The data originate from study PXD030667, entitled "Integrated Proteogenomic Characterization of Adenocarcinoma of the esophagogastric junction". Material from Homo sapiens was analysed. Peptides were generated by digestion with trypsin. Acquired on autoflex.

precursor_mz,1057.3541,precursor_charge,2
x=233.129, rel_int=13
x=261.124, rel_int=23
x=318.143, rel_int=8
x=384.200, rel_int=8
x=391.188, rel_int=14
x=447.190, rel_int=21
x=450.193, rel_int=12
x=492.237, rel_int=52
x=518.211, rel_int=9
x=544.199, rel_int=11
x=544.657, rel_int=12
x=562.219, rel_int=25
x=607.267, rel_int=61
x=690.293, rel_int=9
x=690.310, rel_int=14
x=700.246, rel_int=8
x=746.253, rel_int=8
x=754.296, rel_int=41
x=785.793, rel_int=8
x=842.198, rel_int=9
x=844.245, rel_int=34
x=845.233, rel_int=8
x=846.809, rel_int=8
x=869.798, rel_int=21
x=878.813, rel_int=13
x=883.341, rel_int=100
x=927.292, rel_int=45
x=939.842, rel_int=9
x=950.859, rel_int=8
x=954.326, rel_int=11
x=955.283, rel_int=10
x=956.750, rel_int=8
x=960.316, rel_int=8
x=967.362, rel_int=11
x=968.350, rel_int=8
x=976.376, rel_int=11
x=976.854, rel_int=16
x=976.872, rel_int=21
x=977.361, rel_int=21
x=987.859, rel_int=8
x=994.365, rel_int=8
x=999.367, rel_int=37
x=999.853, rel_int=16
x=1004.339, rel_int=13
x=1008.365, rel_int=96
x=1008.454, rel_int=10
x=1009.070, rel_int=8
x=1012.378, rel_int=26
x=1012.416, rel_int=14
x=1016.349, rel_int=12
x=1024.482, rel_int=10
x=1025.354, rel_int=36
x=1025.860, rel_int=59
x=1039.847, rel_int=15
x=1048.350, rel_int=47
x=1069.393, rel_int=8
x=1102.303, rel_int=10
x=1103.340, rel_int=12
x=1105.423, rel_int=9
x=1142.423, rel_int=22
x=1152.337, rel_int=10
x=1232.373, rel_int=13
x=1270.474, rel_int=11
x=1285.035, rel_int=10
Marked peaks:
mz,ion
391.188,y3 +SER
492.237,y4 +T
607.267,y5 +D
754.296,y6 +M[Oxidation]
883.341,y7 +E
1012.378,y8 +E
1270.474,y10 +EE
927.292,y15 2+
261.124,b2 +M[Oxidation]L
318.143,b3 +G
447.190,b4 +E
562.219,b5 +D
844.245,b7 +S[Phospho]D
1102.303,b9 +EE
994.365,y8-H2O
544.199,b5-H2O
746.253,b7-H3PO4
955.283,b8-H2O
1004.339,b9-H3PO4
233.129,a2
1008.365,precursor-H3PO4 2+
1025.354,precursor-CH4SO 2+
1048.350,precursor-H2O 2+
1025.860,precursor-CH4SO 2+ isotope
Call: M[Oxidation]LGEDS[Phospho]DEEEEM[Oxidation]DTSER
Match probability: 0.99
Alternative assignments: none
Modifications: oxidation on M1, phosphorylation on S6 and oxidation on M12
Formula: C76H121N20O44PS2
Share of listed intensity explained: 62%
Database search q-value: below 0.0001
Protein: Kanadaptin (SLC4A1AP, Q9BWU0)
Location: 253-269
Observed mass: 2112.694 Da